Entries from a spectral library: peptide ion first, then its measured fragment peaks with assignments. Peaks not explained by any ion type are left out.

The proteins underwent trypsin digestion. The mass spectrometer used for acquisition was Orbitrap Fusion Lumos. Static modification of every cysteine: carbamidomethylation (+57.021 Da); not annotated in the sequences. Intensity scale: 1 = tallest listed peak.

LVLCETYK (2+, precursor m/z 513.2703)
129.102 / 0.037 y_1-H2O
130.086 / 0.016 y_1-NH3
133.043 / 0.010 immonium C(cam)
136.076 / 0.046 immonium Y
147.113 / 0.049 y_1
185.165 / 0.620 a_2
213.160 / 0.173 b_2
237.124 / 0.012 int(TY-CO)
246.127 / 0.013 int(LC-CO)
265.119 / 0.013 int(TY)
274.122 / 0.076 int(LC)
290.081 / 0.035 int(CE)
310.177 / 0.096 y_2
373.118 / 0.038 int(CET-H2O)
391.129 / 0.052 int(CET)
393.214 / 0.011 y_3-H2O
403.164 / 0.034 int(LCE)
407.196 / 0.018 y_6++
411.225 / 0.132 y_3
504.216 / 0.047 int(LCET)
522.256 / 0.032 y_4-H2O
540.268 / 0.094 y_4
554.197 / 0.011 int(CETY)
682.284 / 0.010 y_5-H2O
683.274 / 0.017 y_5-NH3
700.297 / 0.332 y_5
795.370 / 0.041 y_6-H2O
813.385 / 1.000 y_6
912.449 / 0.192 y_7
Assignment confidence: 0.99

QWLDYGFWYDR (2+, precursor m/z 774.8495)
136.076 / 0.111 immonium Y
158.092 / 0.060 y_1-NH3
175.119 / 0.307 y_1
287.150 / 0.337 a_2
297.133 / 0.247 b_2-H2O
298.119 / 0.086 b_2-NH3
411.203 / 0.085 b_3-NH3
436.180 / 0.081 y_3-NH3
453.213 / 0.087 y_3
639.293 / 0.163 y_4
843.374 / 0.577 y_6
1006.438 / 1.000 y_7
1121.463 / 0.804 y_8
1234.549 / 0.500 y_9
Assignment confidence: 0.99

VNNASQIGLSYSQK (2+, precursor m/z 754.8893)
129.102 / 0.057 y_1-H2O
136.076 / 0.039 immonium Y
147.113 / 0.072 y_1
158.092 / 0.058 int(NA-CO)
186.087 / 0.087 int(NA)
186.124 / 0.046 a_2
197.092 / 0.097 b_2-NH3
214.119 / 0.387 b_2
216.098 / 0.149 int(SQ)
223.108 / 0.045 int(SY-CO)
229.093 / 0.189 int(NN)
251.103 / 0.068 int(SY)
257.161 / 0.069 y_2-H2O
258.145 / 0.151 y_2-NH3
275.172 / 0.086 y_2
300.131 / 0.139 int(NNA)
311.135 / 0.117 b_3-NH3
328.162 / 0.244 b_3
345.178 / 0.046 y_3-NH3
362.205 / 0.354 y_3
382.173 / 0.058 b_4-NH3
386.203 / 0.039 int(SQIG)
399.200 / 0.098 b_4
469.208 / 0.034 b_5-NH3
486.232 / 0.033 b_5
507.257 / 0.036 y_4-H2O
508.242 / 0.041 y_4-NH3
525.268 / 0.293 y_4
594.285 / 0.046 y_5-H2O
597.266 / 0.042 b_6-NH3
612.301 / 0.506 y_5
725.384 / 0.157 y_6
764.392 / 0.052 y_7-H2O
765.384 / 0.062 y_7-NH3
782.405 / 1.000 y_7
877.472 / 0.051 y_8-H2O
895.489 / 0.525 y_8
1005.538 / 0.084 y_9-H2O
1006.524 / 0.216 y_9-NH3
1023.546 / 0.153 y_9
1110.576 / 0.598 y_10
1181.619 / 0.172 y_11
1278.632 / 0.033 y_12-NH3
1295.664 / 0.134 y_12
Assignment confidence: 0.99

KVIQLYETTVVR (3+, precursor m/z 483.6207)
136.075 / 0.923 immonium Y
175.119 / 0.257 y_1
257.160 / 0.215 y_2-NH3
274.185 / 0.228 y_2
293.114 / 0.117 int(YE)
341.258 / 0.139 b_3
373.256 / 0.314 y_3
474.301 / 0.350 y_4
565.372 / 0.240 b_5-NH3
575.348 / 1.000 y_5
582.394 / 0.561 b_5
686.384 / 0.209 y_6-H2O
704.393 / 0.689 y_6
867.446 / 0.230 y_7
Assignment confidence: 0.99

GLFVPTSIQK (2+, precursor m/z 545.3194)
120.080 / 0.393 immonium F
129.102 / 0.058 y_1-H2O
130.086 / 0.012 y_1-NH3
143.117 / 0.118 a_2
147.112 / 0.019 y_1
171.112 / 0.099 b_2
197.128 / 0.014 int(VP)
199.108 / 0.021 int(PT)
201.123 / 0.067 int(SI)
219.149 / 0.132 int(FV-CO)
242.151 / 0.018 int(IQ)
247.145 / 0.023 int(FV)
257.161 / 0.032 y_2-H2O
258.145 / 0.034 y_2-NH3
268.130 / 0.045 int(PTS-H2O)
275.171 / 0.050 y_2
286.140 / 0.044 int(PTS)
318.181 / 0.295 b_3
337.197 / 0.128 y_6++
371.230 / 0.026 y_3-NH3
388.254 / 0.021 y_3
399.222 / 0.043 int(PTSI)
475.285 / 0.082 y_4
527.283 / 0.092 int(PTSIQ)
576.336 / 0.058 y_5
655.379 / 0.053 y_6-H2O
656.363 / 0.023 y_6-NH3
673.388 / 1.000 y_6
772.456 / 0.181 y_7
919.521 / 0.078 y_8
Assignment confidence: 0.99